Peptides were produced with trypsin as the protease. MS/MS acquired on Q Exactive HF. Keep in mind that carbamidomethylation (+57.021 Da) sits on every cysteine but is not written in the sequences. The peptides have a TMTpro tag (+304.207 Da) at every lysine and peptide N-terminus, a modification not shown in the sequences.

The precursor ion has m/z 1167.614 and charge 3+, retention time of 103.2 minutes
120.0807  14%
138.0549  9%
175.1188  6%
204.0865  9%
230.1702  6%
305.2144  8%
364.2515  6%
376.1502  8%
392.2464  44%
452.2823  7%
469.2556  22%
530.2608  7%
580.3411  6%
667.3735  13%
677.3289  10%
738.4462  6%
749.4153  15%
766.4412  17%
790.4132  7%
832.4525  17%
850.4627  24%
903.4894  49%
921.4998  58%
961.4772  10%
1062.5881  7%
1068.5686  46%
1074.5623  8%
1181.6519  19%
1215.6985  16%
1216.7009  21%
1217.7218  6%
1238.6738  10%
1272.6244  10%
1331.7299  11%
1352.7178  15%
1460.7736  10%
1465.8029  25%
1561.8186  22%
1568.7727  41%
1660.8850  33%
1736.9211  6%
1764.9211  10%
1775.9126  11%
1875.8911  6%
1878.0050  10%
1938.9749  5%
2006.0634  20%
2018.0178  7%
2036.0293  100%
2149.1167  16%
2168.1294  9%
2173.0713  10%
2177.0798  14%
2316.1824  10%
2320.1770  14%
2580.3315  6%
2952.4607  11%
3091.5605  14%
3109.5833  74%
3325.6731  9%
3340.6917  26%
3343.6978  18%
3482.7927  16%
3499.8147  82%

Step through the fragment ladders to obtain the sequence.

Since the precursor at m/z 1167.614 has charge 3+, its neutral mass is 3499.820 Da.

y series from the C-terminal end, starting value H2O + H+ (19.018):
y1 175.1188: +156.1010 = R
y3 469.2556: +294.1368 = perhaps F + F
y ion 1216.7009: +747.4453 = a gap, not read here
y ion 1331.7299: +115.0290 = D
y ion 1460.7736: +129.0437 = E
y ion 1561.8186: +101.0450 = T
y ion 1660.8850: +99.0664 = V
y ion 1775.9126: +115.0276 = D
y ion 1938.9749: +163.0623 = Y
y ion 2036.0293: +97.0544 = P
y ion 2149.1167: +113.0874 = L/I
y ion 2320.1770: +171.0603 = possibly G + N
y ion 2580.3315: +260.1545 = possibly F + L/I
y ion 3109.5833: +529.2518 = a gap, not read here
MH+ minus the last y ion: 391.24 = S with the terminal +304.21

Start at 1.007 (a proton) and follow the b series from the N-terminus:
b1 392.2464: +391.2391 = S with the terminal +304.21
b ion 749.4153: +357.1689 = a gap, not read here
b ion 850.4627: +101.0474 = T
b ion 921.4998: +71.0371 = A
b ion 1068.5686: +147.0688 = F
b ion 1181.6519: +113.0833 = L/I
b ion 1238.6738: +57.0219 = G
b ion 1352.7178: +114.0440 = N
b ion 1465.8029: +113.0851 = L/I

Together the steps give S[357.1689]TAFLGNLPYDVTED[747.4453][294.1368]R, with each open stretch written as its mass. Mass does not tell L from I, so L stands for either.

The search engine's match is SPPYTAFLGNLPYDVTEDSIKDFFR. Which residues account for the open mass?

357.1689 = PPY (calculated 357.169)
747.4453 = SIK(tmtpro)D (calculated 747.445)
294.1368 = FF (calculated 294.137)
The peptide's calculated mass is 3499.816 Da.

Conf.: confident
Marked peaks: 120.08 (imm. F); 175.12 (y1+); 305.21 (whole tag); 364.25 (a1+); 376.15 (int. PYD); 392.25 (b1+); 469.26 (y3+); 530.26 (int. PPYTA); 677.33 (int. PPYTAF); 749.42 (b4+); 832.45 (b5-H2O+); 850.46 (b5+); 903.49 (b6-H2O+); 921.50 (b6+); 961.48 (y13-NH3++); 1068.57 (b7+); 1181.65 (b8+); 1216.70 (y7+); 1238.67 (b9+); 1331.73 (y8+); 1352.72 (b10+); 1460.77 (y9+); 1465.80 (b11+); 1561.82 (y10+); 1660.89 (y11+); 1775.91 (y12+); 1938.97 (y13+); 2018.02 (y14-H2O+); 2036.03 (y14+); 2149.12 (y15+); 2320.18 (y17+); 2580.33 (y19+); 3091.56 (y24-H2O+); 3109.58 (y24+)